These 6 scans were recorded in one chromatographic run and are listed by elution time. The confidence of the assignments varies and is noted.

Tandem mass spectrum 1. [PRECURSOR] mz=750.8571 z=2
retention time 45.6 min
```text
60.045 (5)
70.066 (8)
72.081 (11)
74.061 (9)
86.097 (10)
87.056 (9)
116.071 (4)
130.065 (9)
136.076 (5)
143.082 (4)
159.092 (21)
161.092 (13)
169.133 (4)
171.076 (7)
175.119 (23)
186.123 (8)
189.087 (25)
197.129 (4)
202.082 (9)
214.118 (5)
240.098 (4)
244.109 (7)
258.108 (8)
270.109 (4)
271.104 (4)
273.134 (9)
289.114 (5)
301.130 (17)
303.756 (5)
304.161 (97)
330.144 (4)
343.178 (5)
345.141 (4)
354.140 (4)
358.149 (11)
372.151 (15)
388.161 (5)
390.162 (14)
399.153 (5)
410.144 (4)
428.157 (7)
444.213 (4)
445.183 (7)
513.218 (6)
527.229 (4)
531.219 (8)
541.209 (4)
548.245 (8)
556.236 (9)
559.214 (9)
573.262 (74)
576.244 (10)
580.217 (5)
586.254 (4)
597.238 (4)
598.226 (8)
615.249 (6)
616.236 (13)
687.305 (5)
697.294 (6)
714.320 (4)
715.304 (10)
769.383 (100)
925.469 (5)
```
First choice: TSSNWGVPVPGDER - very strong, 99%
Mods: none | Calculated mass: 1499.7005 Da | Precursor mass error: -0.5 ppm | Intensity explained: 82%
Fragment assignments: y1+ +R 175.119, y2+ +E 304.161, y5+ +PGD 573.262, y7+ +PV 769.383, y9+ +GV 925.469, b2+ +TS 189.087, b4+ +SN 390.162, b5+ +W 576.244, y5-NH3+ 556.236, b2-H2O+ 171.076, b3-H2O+ 258.108, b4-H2O+ 372.151, b5-NH3+ 559.214, b6-H2O+ 615.249, b6-NH3+ 616.236, b7-H2O+ 714.320, b7-NH3+ 715.304, a1+ 74.061, a2+ 161.092, a5+ 548.245, internal-VP-CO 169.133, internal-VP 197.129, internal-SN 202.082, internal-WG 244.109, internal-PGD 270.109, internal-SSN-H2O 271.104, internal-NW-CO 273.134, internal-SSN 289.114, internal-NW 301.130, internal-WGV 343.178, internal-NWG 358.149, internal-SNW 388.161, internal-PGDE 399.153, internal-SNWG 445.183, Imm-S 60.045, Imm-P 70.066, Imm-V 72.081, Imm-N 87.056, Imm-W 159.092

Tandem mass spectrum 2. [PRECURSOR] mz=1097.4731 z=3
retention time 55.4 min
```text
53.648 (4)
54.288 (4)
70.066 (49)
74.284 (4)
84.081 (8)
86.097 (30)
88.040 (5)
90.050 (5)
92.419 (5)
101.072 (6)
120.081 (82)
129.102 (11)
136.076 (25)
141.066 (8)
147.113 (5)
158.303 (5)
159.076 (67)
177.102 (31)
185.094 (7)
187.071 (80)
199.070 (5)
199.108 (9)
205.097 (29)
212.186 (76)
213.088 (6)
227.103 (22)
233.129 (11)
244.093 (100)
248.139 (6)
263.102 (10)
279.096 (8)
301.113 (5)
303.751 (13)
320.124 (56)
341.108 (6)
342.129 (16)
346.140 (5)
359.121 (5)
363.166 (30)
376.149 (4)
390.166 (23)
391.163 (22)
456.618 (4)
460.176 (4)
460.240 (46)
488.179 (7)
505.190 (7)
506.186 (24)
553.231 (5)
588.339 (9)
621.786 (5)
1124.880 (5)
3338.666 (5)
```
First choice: DAGFDPEYYTAQNDAYDLPYDDYKPSEK - strong, 90%
Mods: none | Calculated mass: 3289.3888 Da | Precursor mass error: +2.6 ppm | Intensity explained: 82%
Fragment assignments: y1+ +K 147.113, y4+ +PSE 460.240, y5+ +K 588.339, b2+ +DA 187.071, b3+ +G 244.093, b4+ +F 391.163, b5+ +D 506.186, y1-H2O+ 129.102, b5-H2O+ 488.179, a1+ 88.040, a2+ 159.076, a4+ 363.166, internal-GF-CO 177.102, internal-PS 185.094, internal-PE-CO 199.108, internal-GF 205.097, internal-DP 213.088, internal-PE 227.103, internal-FD 263.102, internal-YD 279.096, internal-NDA 301.113, internal-GFD 320.124, internal-DPE 342.129, internal-PYD 376.149, internal-PEY 390.166, internal-DPEY 505.190, internal-PEYY 553.231, Imm-P 70.066, Imm-K-NH3 84.081, Imm-L/I 86.097, Imm-Q 101.072, Imm-F 120.081, Imm-Y 136.076

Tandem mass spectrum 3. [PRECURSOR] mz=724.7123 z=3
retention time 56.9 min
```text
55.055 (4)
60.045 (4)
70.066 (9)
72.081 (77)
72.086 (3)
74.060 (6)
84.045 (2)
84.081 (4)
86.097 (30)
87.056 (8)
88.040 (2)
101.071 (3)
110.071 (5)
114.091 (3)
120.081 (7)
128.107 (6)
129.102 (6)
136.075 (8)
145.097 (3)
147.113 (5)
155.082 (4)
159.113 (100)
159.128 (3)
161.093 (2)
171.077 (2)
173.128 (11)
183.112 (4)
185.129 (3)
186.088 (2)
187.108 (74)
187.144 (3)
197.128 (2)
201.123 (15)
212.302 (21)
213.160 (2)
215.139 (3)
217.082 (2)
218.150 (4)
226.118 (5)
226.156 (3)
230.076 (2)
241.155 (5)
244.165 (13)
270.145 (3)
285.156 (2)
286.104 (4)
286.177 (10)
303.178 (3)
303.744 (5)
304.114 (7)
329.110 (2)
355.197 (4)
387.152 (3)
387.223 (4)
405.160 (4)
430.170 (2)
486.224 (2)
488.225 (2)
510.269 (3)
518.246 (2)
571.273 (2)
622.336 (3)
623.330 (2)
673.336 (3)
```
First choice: SVVTSDTLANVLVAEYHEPK - strong, 90%
Mods: none | Calculated mass: 2171.1110 Da | Precursor mass error: +1.9 ppm | Intensity explained: 81%
Fragment assignments: y1+ +K 147.113, y1++ 74.060, y2+ +P 244.165, y4+ +HE 510.269, y5+ +Y 673.336, b2+ +SV 187.108, b3+ +V 286.177, b4+ +T 387.223, y1-H2O+ 129.102, y2-H2O+ 226.156, y3-H2O+ 355.197, b6-H2O+ 571.273, a1+ 60.045, a2+ 159.113, internal-VT-CO 173.128, internal-VT-H2O 183.112, internal-LA 185.129, internal-AN 186.088, internal-TL-CO 187.144, internal-TL-H2O 197.128, internal-VT 201.123, internal-VL 213.160, internal-TL 215.139, internal-DT 217.082, internal-ANV 285.156, internal-TSD-H2O 286.104, internal-TSD 304.114, internal-TSDT 405.160, internal-EYH 430.170, Imm-P 70.066, Imm-V 72.081, Imm-E-H2O 84.045, Imm-K-NH3 84.081, Imm-L/I 86.097, Imm-N 87.056, Imm-D 88.040, Imm-H 110.071, Imm-Y 136.075

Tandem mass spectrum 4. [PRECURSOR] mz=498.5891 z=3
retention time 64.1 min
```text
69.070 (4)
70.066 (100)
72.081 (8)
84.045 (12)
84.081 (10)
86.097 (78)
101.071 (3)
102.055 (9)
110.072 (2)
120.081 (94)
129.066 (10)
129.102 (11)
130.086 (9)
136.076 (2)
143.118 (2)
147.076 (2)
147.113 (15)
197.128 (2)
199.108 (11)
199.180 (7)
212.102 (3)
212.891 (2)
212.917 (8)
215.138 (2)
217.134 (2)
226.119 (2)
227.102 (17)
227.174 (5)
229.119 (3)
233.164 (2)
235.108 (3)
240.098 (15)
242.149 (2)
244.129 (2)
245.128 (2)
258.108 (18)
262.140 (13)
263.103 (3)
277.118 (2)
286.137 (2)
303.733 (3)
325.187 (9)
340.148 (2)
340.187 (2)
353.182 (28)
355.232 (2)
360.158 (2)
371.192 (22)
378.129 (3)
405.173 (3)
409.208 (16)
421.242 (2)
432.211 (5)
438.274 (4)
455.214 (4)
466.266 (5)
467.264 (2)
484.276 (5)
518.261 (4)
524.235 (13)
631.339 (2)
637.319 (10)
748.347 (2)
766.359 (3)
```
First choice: EQLIFPEIDFDK - very strong, 99%
Mods: none | Calculated mass: 1492.7450 Da | Precursor mass error: +0.3 ppm | Intensity explained: 87%
Fragment assignments: y1+ +K 147.113, y2+ +D 262.140, y3+ +F 409.208, y4+ +D 524.235, y5+ +I 637.319, y6+ +E 766.359, y7++ +P 432.211, b2+ +EQ 258.108, b3+ +L 371.192, b4+ +I 484.276, b5+ +F 631.339, y1-H2O+ 129.102, y1-NH3+ 130.086, y2-H2O+ 244.129, y6-H2O+ 748.347, b2-H2O+ 240.098, b3-H2O+ 353.182, b4-H2O+ 466.266, a1+ 102.055, internal-PE-CO 199.108, internal-LI-CO 199.180, internal-FP-CO 217.134, internal-PE 227.102, internal-LI 227.174, internal-ID 229.119, internal-DF-CO 235.108, internal-QL 242.149, internal-FP 245.128, internal-DF 263.103, internal-PEI 340.187, internal-QLI 355.232, internal-DFD 378.129, internal-PEID 455.214, Imm-P 70.066, Imm-E-H2O 84.045, Imm-K-NH3 84.081, Imm-L/I 86.097, Imm-Q 101.071, Imm-F 120.081

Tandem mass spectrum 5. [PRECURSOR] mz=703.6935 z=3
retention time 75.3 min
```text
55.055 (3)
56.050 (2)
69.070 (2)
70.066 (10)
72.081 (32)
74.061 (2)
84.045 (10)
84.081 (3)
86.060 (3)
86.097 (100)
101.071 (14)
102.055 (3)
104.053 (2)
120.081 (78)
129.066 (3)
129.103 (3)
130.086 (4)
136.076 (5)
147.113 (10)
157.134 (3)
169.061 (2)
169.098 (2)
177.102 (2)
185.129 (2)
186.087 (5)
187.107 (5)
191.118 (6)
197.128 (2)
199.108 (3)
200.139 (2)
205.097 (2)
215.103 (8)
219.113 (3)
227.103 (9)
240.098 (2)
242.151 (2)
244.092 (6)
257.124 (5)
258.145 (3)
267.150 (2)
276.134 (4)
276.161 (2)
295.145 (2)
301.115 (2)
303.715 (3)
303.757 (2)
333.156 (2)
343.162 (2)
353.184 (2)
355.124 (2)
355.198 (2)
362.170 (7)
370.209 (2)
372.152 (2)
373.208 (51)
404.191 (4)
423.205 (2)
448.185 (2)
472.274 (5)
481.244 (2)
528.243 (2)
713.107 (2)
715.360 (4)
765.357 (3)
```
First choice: VDFFQQILAFGQDQVPEK - strong, 90%
Mods: none | Calculated mass: 2108.0579 Da | Precursor mass error: +0.4 ppm | Intensity explained: 91%
Fragment assignments: y1+ +K 147.113, y1++ 74.061, y3+ +PE 373.208, y3++ 187.107, y4+ +V 472.274, y6+ +DQ 715.360, b2+ +VD 215.103, b3+ +F 362.170, b6+ +FQQ 765.357, y1-H2O+ 129.103, y1-NH3+ 130.086, y2-H2O+ 258.145, y3-H2O+ 355.198, internal-LA-CO 157.134, internal-FG-CO 177.102, internal-LA 185.129, internal-GQ 186.087, internal-AF-CO 191.118, internal-VP 197.128, internal-PE-CO 199.108, internal-FG 205.097, internal-AF 219.113, internal-PE 227.103, internal-QI 242.151, internal-QD 244.092, internal-QQ 257.124, internal-FF-CO 267.150, internal-FQ 276.134, internal-FF 295.145, internal-GQD 301.115, internal-FGQ 333.156, internal-DQV 343.162, internal-QQI 370.209, internal-QDQ 372.152, internal-FQQ 404.191, internal-FFQ 423.205, internal-FGQD 448.185, Imm-P 70.066, Imm-V 72.081, Imm-E-H2O 84.045, Imm-K-NH3 84.081, Imm-L/I 86.097, Imm-Q 101.071, Imm-E 102.055, Imm-F 120.081

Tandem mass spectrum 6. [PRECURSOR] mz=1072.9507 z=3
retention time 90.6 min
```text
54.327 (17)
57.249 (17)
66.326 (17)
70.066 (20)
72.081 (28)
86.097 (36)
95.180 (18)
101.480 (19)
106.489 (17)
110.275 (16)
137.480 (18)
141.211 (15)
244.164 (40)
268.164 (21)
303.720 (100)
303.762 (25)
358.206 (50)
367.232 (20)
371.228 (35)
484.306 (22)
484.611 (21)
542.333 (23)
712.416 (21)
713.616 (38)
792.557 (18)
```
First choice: IATVVPAVTTVITPGDSIDVLVTEIGIAINPK - weak, 60% / other - weak, 40%
Fragment assignments: y2+ +PK 244.164, y3+ +N 358.206, y5+ +AI 542.333, b5+ 484.306, b3-H2O+ 268.164, b4-H2O+ 367.232, internal-ATVV 371.228, Imm-P 70.066, Imm-V 72.081, Imm-L/I 86.097

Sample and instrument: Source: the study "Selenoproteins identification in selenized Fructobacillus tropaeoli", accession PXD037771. Species sampled: Fructobacillus tropaeoli. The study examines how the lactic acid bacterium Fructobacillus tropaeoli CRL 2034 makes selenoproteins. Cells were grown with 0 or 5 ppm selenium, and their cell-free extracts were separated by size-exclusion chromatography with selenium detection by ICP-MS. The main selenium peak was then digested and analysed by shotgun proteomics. enzyme=trypsin. Measured on Q Exactive HF (HCD).